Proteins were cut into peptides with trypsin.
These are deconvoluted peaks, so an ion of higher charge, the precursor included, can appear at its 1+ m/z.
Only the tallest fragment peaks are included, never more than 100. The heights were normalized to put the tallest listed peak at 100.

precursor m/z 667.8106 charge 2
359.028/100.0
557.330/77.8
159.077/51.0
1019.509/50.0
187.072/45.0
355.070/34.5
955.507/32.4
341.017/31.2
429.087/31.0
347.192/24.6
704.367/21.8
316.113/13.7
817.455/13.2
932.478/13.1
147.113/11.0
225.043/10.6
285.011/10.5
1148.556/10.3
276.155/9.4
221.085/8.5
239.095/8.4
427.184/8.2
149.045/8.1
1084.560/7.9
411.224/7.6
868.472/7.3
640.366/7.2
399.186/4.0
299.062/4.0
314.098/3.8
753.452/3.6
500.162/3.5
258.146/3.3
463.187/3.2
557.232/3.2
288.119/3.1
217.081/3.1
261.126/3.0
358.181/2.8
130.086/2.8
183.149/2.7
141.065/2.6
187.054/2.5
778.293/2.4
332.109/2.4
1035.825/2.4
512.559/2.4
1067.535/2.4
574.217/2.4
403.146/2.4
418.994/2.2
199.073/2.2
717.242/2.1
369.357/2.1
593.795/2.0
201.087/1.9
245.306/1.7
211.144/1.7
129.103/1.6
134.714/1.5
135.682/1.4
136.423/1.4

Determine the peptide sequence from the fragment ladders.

At charge 2+, a precursor m/z of 667.8106 gives a neutral mass of 1333.607 Da.

We read the y series from the C-terminus, starting from water plus a proton (19.018):
y1 147.113: +128.095 = K
y2 276.155: +129.042 = E
y3 347.192: +71.037 = A
y5 557.330: +210.138 = tentatively L/I + P, order unknown
y6 704.367: +147.037 = M(+15.99)
y7 817.455: +113.088 = L/I
y8 932.478: +115.023 = D
y9 1019.509: +87.031 = S
y10 1148.556: +129.047 = E
Subtracting the last y ion from MH+: 186.06 = tentatively A + D, or E + G, order unknown

b ladder (N-terminus first), start = proton (1.007):
b(n) 187.072: +186.065 = tentatively W, or A + D, or E + G, order unknown
b(n) 316.113: +129.041 = E
b(n) 403.146: +87.033 = S
b(n) 778.293: +375.147 = residues left unassigned

What the steps support is [gap 186.065]ESDLM(ox)[gap 210.138]AEK; they leave the rest open. Each L may be isoleucine.

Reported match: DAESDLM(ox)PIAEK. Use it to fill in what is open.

186.065: DA, 186.064 by calculation
210.138: PI, 210.137 by calculation
The whole peptide comes to 1333.607 Da, against 1333.607 measured.

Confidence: 0.99
Fragment annotation:
- 129.103: y1-H2O
- 130.086: y1-NH3
- 147.113: y1
- 159.077: a2
- 183.149: internal PI-CO
- 187.072: b2
- 199.073: internal ES-H2O
- 201.087: internal AE
- 211.144: internal PI
- 217.081: internal ES
- 258.146: y2-H2O
- 261.126: internal LM(ox)
- 276.155: y2
- 288.119: a3
- 314.098: internal ESD-H2O
- 316.113: b3
- 332.109: internal ESD
- 347.192: y3
- 358.181: internal LM(ox)P
- 403.146: b4
- 411.224: internal PIAE
- 463.187: internal SDLM(ox)
- 500.162: b5-H2O
- 557.330: y5
- 640.366: y6-CH4SO
- 704.367: y6
- 753.452: y7-CH4SO
- 778.293: b7
- 817.455: y7
- 868.472: y8-CH4SO
- 932.478: y8
- 955.507: y9-CH4SO
- 1019.509: y9
- 1084.560: y10-CH4SO
- 1148.556: y10